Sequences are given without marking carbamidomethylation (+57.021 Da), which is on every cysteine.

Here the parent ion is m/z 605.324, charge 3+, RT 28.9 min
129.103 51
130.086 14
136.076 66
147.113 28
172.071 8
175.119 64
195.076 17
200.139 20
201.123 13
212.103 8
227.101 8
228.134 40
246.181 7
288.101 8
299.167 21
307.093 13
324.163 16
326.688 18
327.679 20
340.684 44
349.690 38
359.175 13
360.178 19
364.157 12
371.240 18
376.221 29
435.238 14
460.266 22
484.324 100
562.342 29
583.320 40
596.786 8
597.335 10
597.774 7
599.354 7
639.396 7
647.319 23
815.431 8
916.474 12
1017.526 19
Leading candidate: [Carbamyl]-RIFHTVTTTDDPVIR, probability 99%
Mods: carbamylation on the N-terminus
Elemental formula: C79H128N24O25
Residues whose order the peaks leave open: R1-F3, T9-D10, P12-I14
Interpreted peaks: 175.119 y1, 299.167 b4²⁺, 340.684 b5-H2O²⁺, 349.690 b5²⁺, 460.266 b3, 484.324 y4, 599.354 y5, 815.431 y7, 916.474 y8, 1017.526 y9

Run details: Sample: Homo sapiens. The proteins were cleaved with trypsin. Fragmentation = HCD.